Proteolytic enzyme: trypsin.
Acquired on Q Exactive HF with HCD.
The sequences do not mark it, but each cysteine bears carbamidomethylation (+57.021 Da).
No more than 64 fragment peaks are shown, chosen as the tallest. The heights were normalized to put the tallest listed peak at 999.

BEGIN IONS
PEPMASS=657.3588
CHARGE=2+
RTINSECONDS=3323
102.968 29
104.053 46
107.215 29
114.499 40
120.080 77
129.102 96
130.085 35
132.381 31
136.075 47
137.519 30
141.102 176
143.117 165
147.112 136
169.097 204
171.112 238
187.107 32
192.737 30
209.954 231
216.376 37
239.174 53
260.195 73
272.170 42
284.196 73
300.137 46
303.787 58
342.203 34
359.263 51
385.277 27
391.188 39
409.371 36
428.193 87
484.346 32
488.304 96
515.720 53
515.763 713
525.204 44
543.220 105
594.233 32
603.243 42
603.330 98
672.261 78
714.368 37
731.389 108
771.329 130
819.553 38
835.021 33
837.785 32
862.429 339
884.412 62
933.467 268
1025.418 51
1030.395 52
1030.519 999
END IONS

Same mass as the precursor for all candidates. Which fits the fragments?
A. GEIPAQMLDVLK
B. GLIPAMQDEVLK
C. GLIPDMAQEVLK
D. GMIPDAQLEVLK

Result: B, GLIPAMQDEVLK.

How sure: 99%
Interpreted peaks:
* 104.053 = imm M
* 129.102 = y1-H2O
* 130.085 = y1-NH3
* 141.102 = internal PA-CO
* 143.117 = a2
* 147.112 = y1
* 169.097 = internal PA
* 171.112 = b2
* 260.195 = y2
* 284.196 = b3
* 300.137 = internal PAM
* 342.203 = internal EVL
* 359.263 = y3
* 428.193 = internal PAMQ
* 488.304 = y4
* 515.763 = y9^2
* 543.220 = internal PAMQD
* 603.330 = y5
* 672.261 = internal PAMQDE
* 714.368 = y6-NH3
* 731.389 = y6
* 862.429 = y7
* 933.467 = y8
* 1030.519 = y9